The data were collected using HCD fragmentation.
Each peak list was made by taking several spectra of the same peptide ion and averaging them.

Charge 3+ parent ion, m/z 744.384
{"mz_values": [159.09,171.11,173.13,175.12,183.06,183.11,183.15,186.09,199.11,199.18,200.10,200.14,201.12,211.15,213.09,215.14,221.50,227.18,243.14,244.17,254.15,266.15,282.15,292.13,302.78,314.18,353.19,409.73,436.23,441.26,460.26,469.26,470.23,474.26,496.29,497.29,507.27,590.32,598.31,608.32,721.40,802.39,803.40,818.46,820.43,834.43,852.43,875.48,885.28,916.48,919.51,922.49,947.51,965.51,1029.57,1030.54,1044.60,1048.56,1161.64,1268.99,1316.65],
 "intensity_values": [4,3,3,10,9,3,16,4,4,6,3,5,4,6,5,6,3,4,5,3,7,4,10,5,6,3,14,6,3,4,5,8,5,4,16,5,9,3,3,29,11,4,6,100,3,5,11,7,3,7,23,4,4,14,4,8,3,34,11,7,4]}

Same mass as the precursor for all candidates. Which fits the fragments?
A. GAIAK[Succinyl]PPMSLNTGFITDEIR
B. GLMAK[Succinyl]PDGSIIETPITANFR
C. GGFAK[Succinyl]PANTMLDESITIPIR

(B)
The b and y ion matches total 1 for A, 13 for B and 1 for C.

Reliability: 0.99
Annotation: 171.11 [b(2)], 173.13 [int SI-CO], 175.12 [y(1)], 183.11 [int SI-H2O], 183.15 [int PI-CO], 186.09 [int AN], 199.11 [int TP], 199.18 [int II-CO], 201.12 [int SI], 211.15 [int PI], 213.09 [int PD], 215.14 [int IT], 227.18 [int II], 243.14 [int IE], 409.73 [y(7)²⁺], 436.23 [y(3)], 460.26 [y(8)²⁺], 470.23 [int PDGSI], 507.27 [y(4)], 608.32 [y(5)], 721.40 [y(6)], 818.46 [y(7)], 919.51 [y(8)], 965.51 [y(17)²⁺], 1030.54 [y(9)-H2O], 1048.56 [y(9)], 1161.64 [y(10)]